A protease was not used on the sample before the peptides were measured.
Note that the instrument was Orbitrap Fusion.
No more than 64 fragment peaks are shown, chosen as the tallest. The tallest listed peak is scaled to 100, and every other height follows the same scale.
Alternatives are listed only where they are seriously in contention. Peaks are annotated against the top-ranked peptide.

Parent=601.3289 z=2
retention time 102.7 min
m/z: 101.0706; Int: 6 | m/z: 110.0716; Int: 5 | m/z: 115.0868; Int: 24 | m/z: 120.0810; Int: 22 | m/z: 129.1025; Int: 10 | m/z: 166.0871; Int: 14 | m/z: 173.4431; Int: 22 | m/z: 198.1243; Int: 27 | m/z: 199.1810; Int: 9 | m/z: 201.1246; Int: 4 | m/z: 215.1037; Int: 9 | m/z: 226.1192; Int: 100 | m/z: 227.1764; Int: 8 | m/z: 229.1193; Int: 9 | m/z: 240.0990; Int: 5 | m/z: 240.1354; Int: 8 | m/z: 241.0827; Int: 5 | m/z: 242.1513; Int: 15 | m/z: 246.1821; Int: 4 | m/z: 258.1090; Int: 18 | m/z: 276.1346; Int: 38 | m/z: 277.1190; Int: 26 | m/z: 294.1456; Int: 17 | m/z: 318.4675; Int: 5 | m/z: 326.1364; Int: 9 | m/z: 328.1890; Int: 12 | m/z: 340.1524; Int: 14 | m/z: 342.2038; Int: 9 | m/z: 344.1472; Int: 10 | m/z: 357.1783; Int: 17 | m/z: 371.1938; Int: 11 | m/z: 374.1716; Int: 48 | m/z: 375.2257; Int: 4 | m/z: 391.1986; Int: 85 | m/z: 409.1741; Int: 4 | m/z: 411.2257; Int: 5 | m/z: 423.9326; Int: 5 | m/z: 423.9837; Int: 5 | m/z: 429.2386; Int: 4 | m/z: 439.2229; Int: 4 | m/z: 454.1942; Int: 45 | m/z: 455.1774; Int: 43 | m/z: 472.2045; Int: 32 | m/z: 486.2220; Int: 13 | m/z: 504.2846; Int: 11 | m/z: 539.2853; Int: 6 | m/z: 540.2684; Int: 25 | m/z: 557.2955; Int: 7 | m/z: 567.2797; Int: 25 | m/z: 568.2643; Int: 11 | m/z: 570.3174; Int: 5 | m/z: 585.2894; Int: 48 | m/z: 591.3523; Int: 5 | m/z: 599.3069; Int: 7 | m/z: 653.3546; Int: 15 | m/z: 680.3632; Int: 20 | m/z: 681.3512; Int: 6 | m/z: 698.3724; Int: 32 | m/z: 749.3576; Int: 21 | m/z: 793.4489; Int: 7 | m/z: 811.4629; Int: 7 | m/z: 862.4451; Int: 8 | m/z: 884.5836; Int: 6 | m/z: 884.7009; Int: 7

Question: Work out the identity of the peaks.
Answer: {"a1": 101.0706, "imm. F": 120.0810, "y1": 166.0871, "internal-PQ-CO": 198.1243, "internal-II-CO": 199.1810, "internal-EV-CO": 201.1246, "internal-VD": 215.1037, "internal-PQ": 226.1192, "internal-II": 227.1764, "internal-EV": 229.1193, "b2-H2O": 240.0990, "b2-NH3": 241.0827, "b2": 258.1090, "y2-H2O": 276.1346, "y2-NH3": 277.1190, "y2": 294.1456, "internal-EVD-H2O": 326.1364, "internal-VDI": 328.1890, "b3-NH3": 340.1524, "internal-DII": 342.2038, "internal-EVD": 344.1472, "b3": 357.1783, "y3-NH3": 374.1716, "y3": 391.1986, "b4-H2O": 454.1942, "b4-NH3": 455.1774, "b4": 472.2045, "y4": 504.2846, "a5": 557.2955, "b5-H2O": 567.2797, "b5-NH3": 568.2643, "b5": 585.2894, "b6-H2O": 680.3632, "b6-NH3": 681.3512, "b6": 698.3724, "b7-H2O": 793.4489, "b7": 811.4629}

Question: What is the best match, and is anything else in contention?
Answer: QEVDIILPQF, 99%

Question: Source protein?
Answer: Rhophilin-2 (RHPN2, Q8IUC4), residues 478 to 487.